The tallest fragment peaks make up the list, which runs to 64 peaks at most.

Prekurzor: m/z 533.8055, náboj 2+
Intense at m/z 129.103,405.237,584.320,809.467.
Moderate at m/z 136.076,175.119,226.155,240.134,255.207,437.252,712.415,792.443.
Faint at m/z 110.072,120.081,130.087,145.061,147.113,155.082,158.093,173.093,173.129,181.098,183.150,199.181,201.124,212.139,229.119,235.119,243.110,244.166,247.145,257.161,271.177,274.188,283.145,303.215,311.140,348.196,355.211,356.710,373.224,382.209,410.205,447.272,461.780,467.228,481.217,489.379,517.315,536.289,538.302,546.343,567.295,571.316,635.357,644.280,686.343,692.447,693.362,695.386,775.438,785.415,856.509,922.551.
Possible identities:
* GSIPKFYVR, firm
Mods: none | Mass error: -0.6 ppm | Intensity explained: 77% | Bonds covered: 7 of 8 | Organism: Homo sapiens | Measured neutral mass: 1065.596 Da | Stretches of unproven order: G1-S2
Fragment assignments: 120.081 = immonium F; 136.076 = immonium Y; 145.061 = b2; 158.093 = y1-17; 173.129 = int SI-28; 175.119 = y1; 201.124 = int SI; 226.155 = int PK; 240.134 = b3-18; 257.161 = y2-17; 274.188 = y2; 283.145 = int FY-28; 311.140 = int FY; 348.196 = y5-17(2+); 356.710 = y5(2+); 373.224 = int PKF; 405.237 = y6(2+); 410.205 = int FYV; 437.252 = y3; 461.780 = y7(2+); 536.289 = int PKFY; 538.302 = int KFYV; 567.295 = y4-17; 584.320 = y4; 635.357 = int PKFYV; 695.386 = y5-17; 712.415 = y5; 792.443 = y6-17; 809.467 = y6; 922.551 = y7

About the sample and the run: Sample species: Homo sapiens. Dissociation method: HCD.